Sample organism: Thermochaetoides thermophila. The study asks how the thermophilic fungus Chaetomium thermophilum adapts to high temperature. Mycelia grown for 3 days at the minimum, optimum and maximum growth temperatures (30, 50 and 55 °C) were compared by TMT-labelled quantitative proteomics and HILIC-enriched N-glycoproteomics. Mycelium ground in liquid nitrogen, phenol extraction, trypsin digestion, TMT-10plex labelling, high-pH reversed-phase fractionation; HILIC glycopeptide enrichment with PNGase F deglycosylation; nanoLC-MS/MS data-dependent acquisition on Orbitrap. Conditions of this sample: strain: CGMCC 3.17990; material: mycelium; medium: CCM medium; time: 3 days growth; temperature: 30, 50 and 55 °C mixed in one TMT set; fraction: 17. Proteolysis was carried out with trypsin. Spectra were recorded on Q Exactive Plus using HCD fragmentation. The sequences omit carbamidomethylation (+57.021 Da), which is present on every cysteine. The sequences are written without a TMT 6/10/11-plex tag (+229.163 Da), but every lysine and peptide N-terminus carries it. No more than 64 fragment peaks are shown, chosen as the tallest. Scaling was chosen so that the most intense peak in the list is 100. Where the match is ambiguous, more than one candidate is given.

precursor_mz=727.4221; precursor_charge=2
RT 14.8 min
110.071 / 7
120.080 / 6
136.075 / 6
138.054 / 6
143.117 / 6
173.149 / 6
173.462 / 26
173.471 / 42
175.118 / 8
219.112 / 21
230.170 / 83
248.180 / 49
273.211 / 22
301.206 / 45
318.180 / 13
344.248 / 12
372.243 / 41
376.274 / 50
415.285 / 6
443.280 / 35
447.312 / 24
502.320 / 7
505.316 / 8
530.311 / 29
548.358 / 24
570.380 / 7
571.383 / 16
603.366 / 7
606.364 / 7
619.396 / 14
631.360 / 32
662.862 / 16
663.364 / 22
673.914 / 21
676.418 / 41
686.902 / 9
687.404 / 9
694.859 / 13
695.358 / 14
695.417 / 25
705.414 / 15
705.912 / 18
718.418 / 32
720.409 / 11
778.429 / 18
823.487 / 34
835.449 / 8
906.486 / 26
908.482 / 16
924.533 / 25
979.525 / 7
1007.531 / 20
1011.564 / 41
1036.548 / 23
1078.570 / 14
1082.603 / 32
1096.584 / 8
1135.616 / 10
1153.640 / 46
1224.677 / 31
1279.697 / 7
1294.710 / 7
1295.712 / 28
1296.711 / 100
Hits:
1. AAASTFGATAK: 99%
PTMs: only the fixed ones | Elemental formula: C59[13C]8H110N14[15N]2O19 | Measured neutral mass: 1452.830 Da | Order not fixed by the main ion series: none
Identified fragments:
120.080: imm F
230.170: tag ion
273.211: a1
301.206: b1
344.248: a2
372.243: b2
376.274: y1
415.285: a3
443.280: b3
447.312: y2
502.320: a4
530.311: b4
548.358: y3
603.366: a5
619.396: y4
631.360: b5
676.418: y5
718.418: p-H2O²⁺
778.429: b6
823.487: y6
835.449: b7
906.486: b8
924.533: y7
1007.531: b9
1011.564: y8
1078.570: b10
1082.603: y9
1153.640: y10